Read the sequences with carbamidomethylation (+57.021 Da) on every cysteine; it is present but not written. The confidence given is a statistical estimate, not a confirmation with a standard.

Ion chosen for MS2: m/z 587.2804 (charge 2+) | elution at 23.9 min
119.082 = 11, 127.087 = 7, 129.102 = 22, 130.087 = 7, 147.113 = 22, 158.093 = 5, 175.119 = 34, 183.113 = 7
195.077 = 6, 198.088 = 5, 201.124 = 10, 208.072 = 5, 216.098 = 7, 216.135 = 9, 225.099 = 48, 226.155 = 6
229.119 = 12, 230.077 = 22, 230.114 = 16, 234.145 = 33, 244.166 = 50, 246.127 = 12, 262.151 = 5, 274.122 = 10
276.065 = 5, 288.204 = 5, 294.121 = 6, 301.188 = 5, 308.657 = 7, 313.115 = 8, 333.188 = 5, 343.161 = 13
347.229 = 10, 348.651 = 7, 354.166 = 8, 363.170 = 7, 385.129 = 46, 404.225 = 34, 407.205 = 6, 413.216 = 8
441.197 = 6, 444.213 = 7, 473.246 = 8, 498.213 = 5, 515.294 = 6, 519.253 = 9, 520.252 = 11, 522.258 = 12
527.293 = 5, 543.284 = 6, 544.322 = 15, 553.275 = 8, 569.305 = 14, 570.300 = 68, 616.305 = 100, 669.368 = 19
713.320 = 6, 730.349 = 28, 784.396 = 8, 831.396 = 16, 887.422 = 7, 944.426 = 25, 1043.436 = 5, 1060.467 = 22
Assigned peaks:
* 616.305 = y(6)
* 175.119 = y(1)
* 404.225 = y(4)
* 730.349 = y(7)
* 1060.467 = y(10)
* 831.396 = y(8)
* 230.114 = int(AAS)
* 343.161 = b(3)
* 229.119 = b(2)
* 201.124 = a(2)
* 519.253 = y(5)
* 444.213 = b(4)
* 308.657 = y(6)(2+)
* 713.320 = y(7)-17
* 158.093 = y(1)-17
* 262.151 = y(2)
* 1043.436 = y(10)-17
* 333.188 = y(3)
Proposed sequence: IDNTNPDAASR (high)
Chemical formula: C46H76N16O20 | From protein: Bifunctional polynucleotide phosphatase/kinase (PNKP, Q96T60) | Protein's organism: Homo sapiens | Observed mass: 1172.546 Da

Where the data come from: Sample: Homo sapiens. Conditions of this sample: clinical group: histologically normal; time: fetal; material: placenta; extract: basic reversed-phase peptide fractionation; method: basic reversed-phase fractionation, LTQ Orbitrap Elite; fraction: 16. Ion dissociation was performed by HCD.